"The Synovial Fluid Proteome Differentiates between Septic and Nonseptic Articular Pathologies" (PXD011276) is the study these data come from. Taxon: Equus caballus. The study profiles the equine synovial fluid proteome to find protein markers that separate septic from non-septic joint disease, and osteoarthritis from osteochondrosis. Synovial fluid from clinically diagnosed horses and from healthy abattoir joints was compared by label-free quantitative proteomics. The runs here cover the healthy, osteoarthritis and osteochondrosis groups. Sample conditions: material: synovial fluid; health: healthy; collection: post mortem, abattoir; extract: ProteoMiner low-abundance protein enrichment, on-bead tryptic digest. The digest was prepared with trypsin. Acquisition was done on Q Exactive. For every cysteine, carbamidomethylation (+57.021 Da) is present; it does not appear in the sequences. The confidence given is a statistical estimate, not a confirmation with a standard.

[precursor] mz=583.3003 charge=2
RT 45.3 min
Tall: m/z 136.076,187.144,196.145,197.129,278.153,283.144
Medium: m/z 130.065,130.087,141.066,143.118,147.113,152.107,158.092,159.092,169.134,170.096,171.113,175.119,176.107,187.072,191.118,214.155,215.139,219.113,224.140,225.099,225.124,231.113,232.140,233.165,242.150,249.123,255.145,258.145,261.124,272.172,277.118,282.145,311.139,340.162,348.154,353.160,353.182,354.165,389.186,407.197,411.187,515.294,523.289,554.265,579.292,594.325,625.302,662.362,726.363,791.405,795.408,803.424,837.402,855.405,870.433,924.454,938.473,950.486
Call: QLEGLAFQ(+0.98)MK [99%]
Molecular formula: C52H84N12O16S
Calculated mass: 1164.5849 Da
Mass error: +1.0 ppm
Share of listed intensity explained: 30%
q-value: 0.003
Protein match: Apolipoprotein A-IV (APOA4, F6RZ27)
Taxon: Equus caballus
Order taken from the database: Q1-L2, G4-L5
Ion assignments: {"278.15": "y2", "214.16": "a2", "147.11": "y1", "130.09": "y1-NH3", "225.12": "b2-NH3", "625.30": "y5", "353.18": "b3-H2O", "389.19": "y3-H2O", "554.27": "y4", "224.14": "b2-H2O", "594.33": "b6-H2O", "795.41": "y7", "407.20": "y3", "348.15": "internal-AFQ(+0.98)", "523.29": "b5-H2O", "354.17": "b3-NH3", "242.15": "b2", "411.19": "b4-NH3", "924.45": "y8", "870.43": "b8-H2O", "261.12": "y2-NH3"}